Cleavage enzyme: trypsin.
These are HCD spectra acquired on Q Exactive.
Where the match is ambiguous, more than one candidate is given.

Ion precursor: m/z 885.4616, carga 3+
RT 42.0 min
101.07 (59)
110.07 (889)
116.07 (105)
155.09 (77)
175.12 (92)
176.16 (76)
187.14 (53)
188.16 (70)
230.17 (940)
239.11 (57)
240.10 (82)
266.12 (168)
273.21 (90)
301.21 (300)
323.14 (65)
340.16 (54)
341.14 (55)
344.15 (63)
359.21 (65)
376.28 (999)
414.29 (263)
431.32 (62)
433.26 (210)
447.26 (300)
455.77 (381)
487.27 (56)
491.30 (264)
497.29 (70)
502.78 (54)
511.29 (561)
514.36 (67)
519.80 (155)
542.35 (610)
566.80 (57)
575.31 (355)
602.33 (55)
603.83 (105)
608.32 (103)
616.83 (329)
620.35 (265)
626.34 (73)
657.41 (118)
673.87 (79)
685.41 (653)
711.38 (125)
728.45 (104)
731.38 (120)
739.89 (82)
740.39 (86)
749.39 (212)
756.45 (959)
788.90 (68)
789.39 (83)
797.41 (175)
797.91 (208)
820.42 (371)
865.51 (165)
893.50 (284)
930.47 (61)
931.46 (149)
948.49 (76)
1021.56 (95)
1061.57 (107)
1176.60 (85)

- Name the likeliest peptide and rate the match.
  {"(+229.16)-ALQE(+14.02)AHQQTLDDLQAEEDK(+229.16)": 0.90}

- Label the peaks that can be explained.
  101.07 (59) immonium Q
110.07 (889) immonium H
116.07 (105) ?
155.09 (77) ?
175.12 (92) ?
176.16 (76) ?
187.14 (53) ?
188.16 (70) ?
230.17 (940) cleaved tag
239.11 (57) ?
240.10 (82) ?
266.12 (168) int(HQ)
273.21 (90) a1
301.21 (300) b1
323.14 (65) ?
340.16 (54) ?
341.14 (55) ?
344.15 (63) int(LDD)
359.21 (65) ?
376.28 (999) y1
414.29 (263) b2
431.32 (62) ?
433.26 (210) ?
447.26 (300) b6^2+
455.77 (381) ?
487.27 (56) ?
491.30 (264) y2
497.29 (70) ?
502.78 (54) b7-17^2+
511.29 (561) b7^2+
514.36 (67) a3
519.80 (155) ?
542.35 (610) b3
566.80 (57) b8-17^2+
575.31 (355) b8^2+
602.33 (55) y3-18
603.83 (105) ?
608.32 (103) ?
616.83 (329) b9-18^2+
620.35 (265) y3
626.34 (73) ?
657.41 (118) a4
673.87 (79) b10-17^2+
685.41 (653) b4
711.38 (125) ?
728.45 (104) a5
731.38 (120) y4-18
739.89 (82) b11^2+
740.39 (86) b11^2+ isotope
749.39 (212) y4
756.45 (959) b5
788.90 (68) b12-17^2+
789.39 (83) ?
797.41 (175) b12^2+
797.91 (208) b12^2+ isotope
820.42 (371) y5
865.51 (165) a6
893.50 (284) b6
930.47 (61) y6-18
931.46 (149) y6-17
948.49 (76) y6
1021.56 (95) b7
1061.57 (107) y7
1176.60 (85) y8

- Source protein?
  Myosin-2 (Myh2, G3UW82), residues 1005 to 1023 (other genes whose proteins hold it: 4).